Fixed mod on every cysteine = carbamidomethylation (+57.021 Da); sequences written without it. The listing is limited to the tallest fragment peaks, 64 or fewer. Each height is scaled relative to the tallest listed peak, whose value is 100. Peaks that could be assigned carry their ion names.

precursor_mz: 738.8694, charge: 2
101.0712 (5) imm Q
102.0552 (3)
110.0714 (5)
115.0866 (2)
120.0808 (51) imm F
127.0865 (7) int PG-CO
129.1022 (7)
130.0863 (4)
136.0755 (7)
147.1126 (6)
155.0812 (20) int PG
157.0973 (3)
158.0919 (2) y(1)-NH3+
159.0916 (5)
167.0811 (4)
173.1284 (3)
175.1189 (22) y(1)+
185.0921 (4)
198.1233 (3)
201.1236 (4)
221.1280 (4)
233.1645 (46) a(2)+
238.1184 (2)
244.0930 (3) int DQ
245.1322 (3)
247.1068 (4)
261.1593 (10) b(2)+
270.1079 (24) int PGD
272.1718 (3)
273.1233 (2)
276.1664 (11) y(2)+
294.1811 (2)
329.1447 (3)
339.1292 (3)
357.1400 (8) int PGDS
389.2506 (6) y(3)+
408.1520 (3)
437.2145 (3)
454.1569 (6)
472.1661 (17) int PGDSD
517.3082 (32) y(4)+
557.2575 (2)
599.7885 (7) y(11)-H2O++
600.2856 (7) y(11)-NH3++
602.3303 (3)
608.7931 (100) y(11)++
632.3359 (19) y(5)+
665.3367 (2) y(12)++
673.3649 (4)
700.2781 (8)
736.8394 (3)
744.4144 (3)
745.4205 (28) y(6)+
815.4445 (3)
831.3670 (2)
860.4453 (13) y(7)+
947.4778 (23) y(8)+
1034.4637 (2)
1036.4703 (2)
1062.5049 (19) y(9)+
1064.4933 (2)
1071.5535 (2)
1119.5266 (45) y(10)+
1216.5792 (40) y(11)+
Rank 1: FLPGDSDLDQLTR 0.99
Intensity explained: 81%
Bond coverage: 12 of 12
Source protein: Cyclin-dependent kinase 7 (CDK7, P50613)
Location: 212-224
Residues whose order the peaks leave open: none

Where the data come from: The sample was sourced from Homo sapiens. Recorded for this sample: run type: fraction series; strain: HCCLM3; material: cells; health: hepatocellular carcinoma; method: Q Exactive, data-dependent LC-MS/MS. The fragments were produced by HCD.